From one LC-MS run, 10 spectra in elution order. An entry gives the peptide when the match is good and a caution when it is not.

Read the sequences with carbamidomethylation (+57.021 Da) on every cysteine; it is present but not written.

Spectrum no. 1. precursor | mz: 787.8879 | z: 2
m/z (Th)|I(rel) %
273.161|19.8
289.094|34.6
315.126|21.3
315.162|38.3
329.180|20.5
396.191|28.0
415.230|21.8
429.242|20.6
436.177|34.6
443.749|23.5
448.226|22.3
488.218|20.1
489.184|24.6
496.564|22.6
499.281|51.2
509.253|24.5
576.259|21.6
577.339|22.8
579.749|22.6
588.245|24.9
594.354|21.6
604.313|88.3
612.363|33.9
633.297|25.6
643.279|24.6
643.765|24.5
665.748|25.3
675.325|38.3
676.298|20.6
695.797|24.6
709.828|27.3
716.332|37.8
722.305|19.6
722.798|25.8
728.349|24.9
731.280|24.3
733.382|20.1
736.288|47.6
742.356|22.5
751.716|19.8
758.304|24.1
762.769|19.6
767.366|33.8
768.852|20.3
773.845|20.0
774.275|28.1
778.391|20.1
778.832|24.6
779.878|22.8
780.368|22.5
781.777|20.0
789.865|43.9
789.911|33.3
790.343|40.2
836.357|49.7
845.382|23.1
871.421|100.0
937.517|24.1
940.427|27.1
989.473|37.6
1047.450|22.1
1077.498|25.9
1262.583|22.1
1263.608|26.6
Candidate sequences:
#1 VQSAILQVQGDCEK: 90%
Bonds covered: 4 of 13
Interpreted peaks: [(315.162, "b(3)"), (499.281, "b(5)"), (594.354, "b(6)-H2O"), (612.363, "b(6)"), (736.288, "y(6)")]

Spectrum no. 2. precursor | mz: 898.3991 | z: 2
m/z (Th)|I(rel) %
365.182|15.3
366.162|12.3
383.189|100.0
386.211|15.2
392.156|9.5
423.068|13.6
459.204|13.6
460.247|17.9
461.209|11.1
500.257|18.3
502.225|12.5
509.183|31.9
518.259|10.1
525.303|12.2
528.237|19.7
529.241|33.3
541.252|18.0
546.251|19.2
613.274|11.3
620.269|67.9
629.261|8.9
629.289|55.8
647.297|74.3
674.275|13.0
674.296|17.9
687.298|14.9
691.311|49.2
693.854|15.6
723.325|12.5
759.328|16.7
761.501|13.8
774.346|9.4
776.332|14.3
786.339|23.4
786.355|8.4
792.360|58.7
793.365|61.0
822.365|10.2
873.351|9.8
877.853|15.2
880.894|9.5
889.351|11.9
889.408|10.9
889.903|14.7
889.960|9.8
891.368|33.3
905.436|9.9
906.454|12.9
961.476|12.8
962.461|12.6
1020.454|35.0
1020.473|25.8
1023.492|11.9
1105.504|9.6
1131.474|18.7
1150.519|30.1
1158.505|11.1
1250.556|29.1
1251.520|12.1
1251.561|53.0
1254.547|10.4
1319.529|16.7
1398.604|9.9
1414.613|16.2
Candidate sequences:
#1 [Gln->pyro-Glu]-QLGTYTEDITACGQQK: 99%
Bonds covered: 10 of 15
Interpreted peaks: [(365.182, "b(4)-H2O"), (366.162, "b(4)-NH3"), (383.189, "b(4)"), (459.204, "int. TEDI"), (460.247, "y(4)"), (502.225, "y(9)-NH3++"), (509.183, "int. YTED"), (518.259, "a(5)"), (528.237, "b(5)-H2O"), (546.251, "b(5)"), (620.269, "y(5)"), (629.289, "b(6)-H2O"), (647.297, "b(6)"), (674.296, "y(6)-NH3"), (691.311, "y(6)"), (774.346, "y(7)-H2O"), (776.332, "b(7)"), (786.355, "y(14)++"), (792.360, "y(7)"), (873.351, "b(8)-H2O"), (889.408, "precursor-H2O++"), (889.903, "precursor-NH3++"), (891.368, "b(8)"), (905.436, "y(8)"), (1020.473, "y(9)"), (1105.504, "b(10)"), (1158.505, "b(11)-H2O"), (1250.556, "y(11)"), (1319.529, "b(12)-NH3")]

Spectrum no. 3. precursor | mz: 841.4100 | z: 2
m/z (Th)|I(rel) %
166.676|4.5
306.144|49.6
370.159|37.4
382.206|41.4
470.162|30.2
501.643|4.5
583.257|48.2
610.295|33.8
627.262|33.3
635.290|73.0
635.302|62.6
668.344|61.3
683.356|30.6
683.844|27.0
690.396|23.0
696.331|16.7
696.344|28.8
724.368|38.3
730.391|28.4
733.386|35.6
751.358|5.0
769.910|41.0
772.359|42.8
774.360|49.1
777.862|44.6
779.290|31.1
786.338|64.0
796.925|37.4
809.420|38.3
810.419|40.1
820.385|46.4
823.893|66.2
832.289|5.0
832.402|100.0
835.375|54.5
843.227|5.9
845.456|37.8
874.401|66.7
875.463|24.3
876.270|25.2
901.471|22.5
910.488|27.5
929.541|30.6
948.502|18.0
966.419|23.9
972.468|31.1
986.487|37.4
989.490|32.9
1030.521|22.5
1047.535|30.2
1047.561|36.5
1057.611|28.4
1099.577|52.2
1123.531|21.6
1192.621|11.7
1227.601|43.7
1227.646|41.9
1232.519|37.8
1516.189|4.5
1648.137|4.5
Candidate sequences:
#1 MSVHQIITHPDFEK: 90%
Bonds covered: 6 of 13
Interpreted peaks: [(583.257, "b(5)"), (635.302, "y(5)"), (696.344, "b(6)"), (772.359, "y(6)"), (809.420, "b(7)"), (810.419, "b(7) isotope"), (832.402, "precursor-H2O++"), (910.488, "b(8)"), (986.487, "y(8)"), (1030.521, "b(9)-NH3"), (1047.535, "b(9)"), (1099.577, "y(9)"), (1227.646, "y(10)")]

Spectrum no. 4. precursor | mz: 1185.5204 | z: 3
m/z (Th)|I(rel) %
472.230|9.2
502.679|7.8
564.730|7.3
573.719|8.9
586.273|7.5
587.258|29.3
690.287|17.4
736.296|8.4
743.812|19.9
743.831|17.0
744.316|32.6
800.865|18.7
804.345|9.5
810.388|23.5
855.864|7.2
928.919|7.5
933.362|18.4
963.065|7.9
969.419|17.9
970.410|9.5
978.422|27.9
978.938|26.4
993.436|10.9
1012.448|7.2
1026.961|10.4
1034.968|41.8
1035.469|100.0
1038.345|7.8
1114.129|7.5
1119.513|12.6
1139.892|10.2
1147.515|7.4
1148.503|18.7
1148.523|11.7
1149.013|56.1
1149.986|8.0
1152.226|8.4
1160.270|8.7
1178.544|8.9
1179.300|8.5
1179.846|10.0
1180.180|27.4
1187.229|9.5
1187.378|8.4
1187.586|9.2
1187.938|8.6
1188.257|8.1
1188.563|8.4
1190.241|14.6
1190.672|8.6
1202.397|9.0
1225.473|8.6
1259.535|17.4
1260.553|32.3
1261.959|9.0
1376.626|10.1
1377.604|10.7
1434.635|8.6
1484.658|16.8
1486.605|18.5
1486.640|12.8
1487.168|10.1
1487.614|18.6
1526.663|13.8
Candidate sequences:
#1 DKDIDPSCQSLPVDEQQIPAEQQENPSGNCR: 60%
Interpreted peaks: [(472.230, "b(4)"), (564.730, "b(10)-H2O++"), (587.258, "b(5)"), (690.287, "y(6)"), (743.812, "y(13)++"), (744.316, "y(13)++ isotope"), (804.345, "y(7)"), (855.864, "y(15)-NH3++"), (933.362, "y(8)"), (969.419, "b(17)-H2O++"), (978.422, "b(17)++"), (1034.968, "b(18)++"), (1035.469, "b(18)++ isotope"), (1148.523, "y(20)++"), (1179.846, "precursor-NH3+++"), (1180.180, "precursor-NH3+++ isotope"), (1259.535, "b(11)"), (1484.658, "y(26)++"), (1486.640, "y(13)")]

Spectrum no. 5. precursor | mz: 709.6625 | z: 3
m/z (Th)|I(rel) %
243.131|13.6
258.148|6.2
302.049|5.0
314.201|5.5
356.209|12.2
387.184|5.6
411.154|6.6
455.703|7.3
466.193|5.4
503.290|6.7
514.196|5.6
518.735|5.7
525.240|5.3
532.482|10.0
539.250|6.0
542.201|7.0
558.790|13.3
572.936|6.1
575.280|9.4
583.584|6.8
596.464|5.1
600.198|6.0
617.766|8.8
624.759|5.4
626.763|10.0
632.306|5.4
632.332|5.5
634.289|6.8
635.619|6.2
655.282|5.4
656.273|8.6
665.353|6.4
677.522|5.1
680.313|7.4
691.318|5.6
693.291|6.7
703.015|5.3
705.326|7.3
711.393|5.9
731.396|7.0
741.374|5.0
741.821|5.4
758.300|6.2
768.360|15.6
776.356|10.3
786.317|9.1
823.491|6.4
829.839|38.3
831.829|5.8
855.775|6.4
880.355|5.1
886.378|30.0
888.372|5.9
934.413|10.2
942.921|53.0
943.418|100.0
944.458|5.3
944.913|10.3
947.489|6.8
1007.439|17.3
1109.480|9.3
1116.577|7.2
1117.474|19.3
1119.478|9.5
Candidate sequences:
#1 LELLSGEHMPEDEEELEK: 99%
Bonds covered: 9 of 17
Interpreted peaks: [(243.131, "b(2)"), (314.201, "int. LLS"), (356.209, "b(3)"), (387.184, "int. LSGE"), (411.154, "int. SGEH"), (624.759, "y(10)++"), (693.291, "y(11)++"), (776.356, "y(6)"), (786.317, "y(13)++"), (829.839, "y(14)++"), (886.378, "y(15)++"), (934.413, "y(16)-NH3++"), (942.921, "y(16)++"), (943.418, "y(16)++ isotope"), (1007.439, "y(17)++"), (1117.474, "y(9)")]

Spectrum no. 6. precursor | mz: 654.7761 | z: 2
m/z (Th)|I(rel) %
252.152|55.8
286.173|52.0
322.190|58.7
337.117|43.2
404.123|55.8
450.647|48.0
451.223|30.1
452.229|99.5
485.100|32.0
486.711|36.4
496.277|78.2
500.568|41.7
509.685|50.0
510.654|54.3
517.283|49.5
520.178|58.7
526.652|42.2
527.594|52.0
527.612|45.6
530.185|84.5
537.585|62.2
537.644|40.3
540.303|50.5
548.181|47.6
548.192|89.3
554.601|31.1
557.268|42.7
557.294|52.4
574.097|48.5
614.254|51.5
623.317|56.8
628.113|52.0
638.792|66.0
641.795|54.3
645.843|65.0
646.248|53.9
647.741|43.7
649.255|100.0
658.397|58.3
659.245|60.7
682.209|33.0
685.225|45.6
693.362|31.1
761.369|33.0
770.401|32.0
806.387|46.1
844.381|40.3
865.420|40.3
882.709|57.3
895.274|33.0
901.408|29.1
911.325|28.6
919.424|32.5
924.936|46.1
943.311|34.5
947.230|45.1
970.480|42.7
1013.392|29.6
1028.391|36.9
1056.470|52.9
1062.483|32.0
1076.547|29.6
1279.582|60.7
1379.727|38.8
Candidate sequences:
#1 [Gln->pyro-Glu]-QYDGTFYEFR: 90%
Bonds covered: 4 of 9
Interpreted peaks: [(322.190, "y(2)"), (451.223, "y(3)"), (530.185, "b(5)-H2O"), (548.192, "b(5)"), (761.369, "y(5)"), (844.381, "y(6)-H2O"), (901.408, "y(7)-H2O"), (919.424, "y(7)")]

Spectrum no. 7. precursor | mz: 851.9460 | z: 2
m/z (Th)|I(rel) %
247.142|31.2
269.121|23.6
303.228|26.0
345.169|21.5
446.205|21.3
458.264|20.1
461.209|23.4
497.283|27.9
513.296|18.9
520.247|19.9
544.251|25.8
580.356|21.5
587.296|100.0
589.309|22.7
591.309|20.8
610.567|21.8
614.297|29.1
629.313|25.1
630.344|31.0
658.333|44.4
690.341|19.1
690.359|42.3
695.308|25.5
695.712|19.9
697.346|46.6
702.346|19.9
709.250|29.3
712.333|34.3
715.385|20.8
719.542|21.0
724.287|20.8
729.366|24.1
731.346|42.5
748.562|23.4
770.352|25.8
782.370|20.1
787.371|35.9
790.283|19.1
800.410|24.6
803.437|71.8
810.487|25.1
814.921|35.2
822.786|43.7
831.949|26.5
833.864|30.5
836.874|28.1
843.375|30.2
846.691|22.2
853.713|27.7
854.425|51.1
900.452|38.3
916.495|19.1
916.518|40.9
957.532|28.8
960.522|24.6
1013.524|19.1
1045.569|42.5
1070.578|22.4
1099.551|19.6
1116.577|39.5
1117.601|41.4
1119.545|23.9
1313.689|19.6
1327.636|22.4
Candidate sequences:
#1 SKEEIAEILCNIGVK: 90%
Bonds covered: 7 of 14
Interpreted peaks: [(345.169, "b(3)"), (513.296, "y(5)-NH3"), (587.296, "b(5)"), (658.333, "b(6)"), (690.359, "y(6)"), (729.366, "b(13)++"), (770.352, "b(7)-NH3"), (787.371, "b(7)"), (803.437, "y(7)"), (900.452, "b(8)"), (916.518, "y(8)"), (1013.524, "b(9)"), (1045.569, "y(9)"), (1099.551, "y(10)-NH3"), (1116.577, "y(10)")]

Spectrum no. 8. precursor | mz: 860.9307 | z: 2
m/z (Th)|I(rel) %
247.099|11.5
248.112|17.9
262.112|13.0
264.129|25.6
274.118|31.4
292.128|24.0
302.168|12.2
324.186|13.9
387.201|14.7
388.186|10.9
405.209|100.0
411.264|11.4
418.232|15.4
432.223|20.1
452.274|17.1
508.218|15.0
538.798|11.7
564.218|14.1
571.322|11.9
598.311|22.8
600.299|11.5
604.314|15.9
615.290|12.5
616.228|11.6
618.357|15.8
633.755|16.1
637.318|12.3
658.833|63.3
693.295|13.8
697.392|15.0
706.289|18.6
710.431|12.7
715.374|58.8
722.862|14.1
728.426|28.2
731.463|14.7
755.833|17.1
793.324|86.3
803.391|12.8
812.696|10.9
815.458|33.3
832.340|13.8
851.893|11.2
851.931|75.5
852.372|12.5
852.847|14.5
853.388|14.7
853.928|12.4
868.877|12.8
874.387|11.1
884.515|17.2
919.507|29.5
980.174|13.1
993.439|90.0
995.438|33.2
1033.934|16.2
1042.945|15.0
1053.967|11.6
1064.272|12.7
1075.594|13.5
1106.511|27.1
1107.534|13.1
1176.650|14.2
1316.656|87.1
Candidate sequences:
#1 QYIPILSISCNPGMK: 99%
Bonds covered: 7 of 14
Interpreted peaks: [(264.129, "a(2)"), (274.118, "b(2)-H2O"), (292.128, "b(2)"), (387.201, "b(3)-H2O"), (388.186, "b(3)-NH3"), (405.209, "b(3)"), (432.223, "y(4)"), (598.311, "b(5)-NH3"), (658.833, "y(12)++"), (706.289, "y(6)"), (715.374, "y(13)++"), (728.426, "b(6)"), (793.324, "y(7)"), (815.458, "b(7)"), (851.931, "precursor-H2O++"), (993.439, "y(9)"), (1316.656, "y(12)")]

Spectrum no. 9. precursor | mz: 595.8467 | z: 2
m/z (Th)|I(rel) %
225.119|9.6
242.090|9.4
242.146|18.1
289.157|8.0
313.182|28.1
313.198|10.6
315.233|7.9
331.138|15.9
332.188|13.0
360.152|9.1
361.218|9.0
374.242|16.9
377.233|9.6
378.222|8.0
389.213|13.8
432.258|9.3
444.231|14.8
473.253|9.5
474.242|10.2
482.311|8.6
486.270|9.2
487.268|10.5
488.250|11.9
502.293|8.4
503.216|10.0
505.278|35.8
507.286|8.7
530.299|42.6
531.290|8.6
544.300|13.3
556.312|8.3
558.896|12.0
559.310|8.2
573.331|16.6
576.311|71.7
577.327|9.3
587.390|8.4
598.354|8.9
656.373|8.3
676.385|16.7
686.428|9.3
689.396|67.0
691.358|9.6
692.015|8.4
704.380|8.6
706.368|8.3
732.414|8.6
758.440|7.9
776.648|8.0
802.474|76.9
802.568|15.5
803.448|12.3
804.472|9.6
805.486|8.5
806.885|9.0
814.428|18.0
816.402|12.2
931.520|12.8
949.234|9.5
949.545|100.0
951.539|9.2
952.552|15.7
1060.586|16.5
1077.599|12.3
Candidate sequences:
#1 IQFLLAQMVK: 99%
Bonds covered: 6 of 9
Interpreted peaks: [(225.119, "b(2)-NH3"), (242.146, "b(2)"), (313.182, "int. LAQ"), (331.138, "int. AQM"), (361.218, "a(3)"), (374.242, "int. FLL"), (389.213, "b(3)"), (487.268, "y(4)-H2O"), (488.250, "y(4)-NH3"), (502.293, "b(4)"), (505.278, "y(4)"), (576.311, "y(5)"), (598.354, "b(5)-NH3"), (686.428, "b(6)"), (689.396, "y(6)"), (802.474, "y(7)"), (949.545, "y(8)"), (1060.586, "y(9)-NH3"), (1077.599, "y(9)")]

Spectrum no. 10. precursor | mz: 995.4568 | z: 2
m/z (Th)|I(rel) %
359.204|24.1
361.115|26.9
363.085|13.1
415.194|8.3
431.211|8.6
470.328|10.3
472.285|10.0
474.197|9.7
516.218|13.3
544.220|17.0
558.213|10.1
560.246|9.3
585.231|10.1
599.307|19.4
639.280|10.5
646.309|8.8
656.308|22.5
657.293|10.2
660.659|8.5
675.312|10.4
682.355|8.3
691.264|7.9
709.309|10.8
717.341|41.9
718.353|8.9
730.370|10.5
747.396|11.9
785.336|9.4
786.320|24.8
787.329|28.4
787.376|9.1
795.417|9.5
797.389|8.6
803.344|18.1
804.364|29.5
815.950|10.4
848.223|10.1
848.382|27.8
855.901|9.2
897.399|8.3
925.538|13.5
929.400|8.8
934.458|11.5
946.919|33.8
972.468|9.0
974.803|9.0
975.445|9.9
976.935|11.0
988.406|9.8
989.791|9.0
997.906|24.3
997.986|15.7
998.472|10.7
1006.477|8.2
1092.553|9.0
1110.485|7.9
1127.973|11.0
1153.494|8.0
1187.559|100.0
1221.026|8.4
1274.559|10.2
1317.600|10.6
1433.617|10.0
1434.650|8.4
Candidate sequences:
#1 DMNLSLEPEIMPAATDSR: 90%
Bonds covered: 5 of 17
Interpreted peaks: [(361.115, "b(3)"), (474.197, "b(4)"), (717.341, "y(7)"), (785.336, "b(7)-H2O"), (786.320, "b(7)-NH3"), (803.344, "b(7)"), (848.382, "y(8)"), (1187.559, "y(11)")]

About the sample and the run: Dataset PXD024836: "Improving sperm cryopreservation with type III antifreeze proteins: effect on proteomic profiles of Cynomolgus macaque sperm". Conditions of this sample: organism: Macaca fascicularis; material: sperm. Digested with trypsin. What were the spectra measured on? timsTOF Pro.